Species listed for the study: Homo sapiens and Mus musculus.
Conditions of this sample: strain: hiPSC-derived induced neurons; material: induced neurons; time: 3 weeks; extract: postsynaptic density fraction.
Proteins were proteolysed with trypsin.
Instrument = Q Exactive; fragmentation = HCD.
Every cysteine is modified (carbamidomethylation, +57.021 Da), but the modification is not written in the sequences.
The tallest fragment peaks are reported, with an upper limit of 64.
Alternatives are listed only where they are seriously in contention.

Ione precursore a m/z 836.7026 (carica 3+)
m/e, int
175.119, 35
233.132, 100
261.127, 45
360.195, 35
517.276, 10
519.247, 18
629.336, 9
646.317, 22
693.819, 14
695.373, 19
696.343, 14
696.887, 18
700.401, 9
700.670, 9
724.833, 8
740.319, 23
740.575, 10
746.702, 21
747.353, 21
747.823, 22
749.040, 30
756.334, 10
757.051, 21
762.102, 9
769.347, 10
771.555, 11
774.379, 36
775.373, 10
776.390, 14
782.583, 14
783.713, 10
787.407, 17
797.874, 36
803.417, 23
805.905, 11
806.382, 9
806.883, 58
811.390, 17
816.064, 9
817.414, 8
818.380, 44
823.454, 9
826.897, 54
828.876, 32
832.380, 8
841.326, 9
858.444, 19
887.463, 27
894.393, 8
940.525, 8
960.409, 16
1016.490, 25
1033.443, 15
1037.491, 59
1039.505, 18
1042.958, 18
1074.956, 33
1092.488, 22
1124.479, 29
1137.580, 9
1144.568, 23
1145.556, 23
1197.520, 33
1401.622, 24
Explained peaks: a2 = 233.13, y8 = 1037.49, b2 = 261.13, y1 = 175.12, b3 = 360.20, y9 = 1197.52, y17 2+ = 1074.96, y18 2+ = 1124.48, y11 = 1401.62, y18-CH4SO 2+ = 1092.49, y8 2+ = 519.25, y17-CH4SO 2+ = 1042.96, y6 = 811.39, y12-H2O 2+ = 756.33, b7 = 832.38
Plausible peptides:
- M(ox)IVTENQM(ox)QGFCPESEEKYR [fairly confident, 90%]
Mods: oxidation on M1 and oxidation on M8
Mass error: +3.7 ppm
Matched intensity: 35%
Cleavages seen: 8 of 19
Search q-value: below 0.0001
Species: Homo sapiens
Neutral mass: 2507.086 Da
Order not shown by the fragments: M1-I2, T4-Q7, M8-Q9, G10-F11, P13-E14, S15-Y19